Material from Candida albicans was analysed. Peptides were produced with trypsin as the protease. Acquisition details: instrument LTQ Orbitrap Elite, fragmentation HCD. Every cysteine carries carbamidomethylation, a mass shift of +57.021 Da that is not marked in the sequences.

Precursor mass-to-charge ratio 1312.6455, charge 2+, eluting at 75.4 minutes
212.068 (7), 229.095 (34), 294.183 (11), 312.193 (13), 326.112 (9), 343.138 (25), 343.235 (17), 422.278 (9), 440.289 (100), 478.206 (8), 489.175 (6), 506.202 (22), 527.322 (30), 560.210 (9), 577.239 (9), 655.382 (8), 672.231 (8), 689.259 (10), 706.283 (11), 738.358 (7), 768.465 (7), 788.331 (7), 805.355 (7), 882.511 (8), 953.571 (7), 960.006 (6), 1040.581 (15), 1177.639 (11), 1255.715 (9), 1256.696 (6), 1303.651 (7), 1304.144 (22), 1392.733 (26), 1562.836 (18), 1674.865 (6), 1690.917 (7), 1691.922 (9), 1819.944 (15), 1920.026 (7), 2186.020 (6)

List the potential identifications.
NNNYAEVEQGISQHSANLQSPPVK
Confidence: 0.99

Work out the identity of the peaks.
| m/z | ion |
|---|---|
| 343.235 | y3+ |
| 440.289 | y4+ |
| 527.322 | y5+ |
| 655.382 | y6+ |
| 768.465 | y7+ |
| 882.511 | y8+ |
| 1040.581 | y10+ |
| 1177.639 | y11+ |
| 1392.733 | y13+ |
| 1562.836 | y15+ |
| 1819.944 | y17+ |
| 960.006 | y18++ |
| 229.095 | b2+ |
| 343.138 | b3+ |
| 506.202 | b4+ |
| 577.239 | b5+ |
| 706.283 | b6+ |
| 805.355 | b7+ |
| 422.278 | y4-H2O+ |
| 212.068 | b2-NH3+ |
| 326.112 | b3-NH3+ |
| 489.175 | b4-NH3+ |
| 560.210 | b5-NH3+ |
| 689.259 | b6-NH3+ |
| 788.331 | b7-NH3+ |
| 478.206 | a4+ |
| 1303.651 | p-H2O++ |
| 1304.144 | p-NH3++ |
| 294.183 | internal PPV |

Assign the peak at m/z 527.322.
The signal at m/z 527.322 corresponds to y5+, namely the last 5 residues (SPPVK), charge 1+.

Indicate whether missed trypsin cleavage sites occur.
None present.

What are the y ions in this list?
y3, y4, y5, y6, y7, y8, y10, y11, y13, y15, y17 and y18.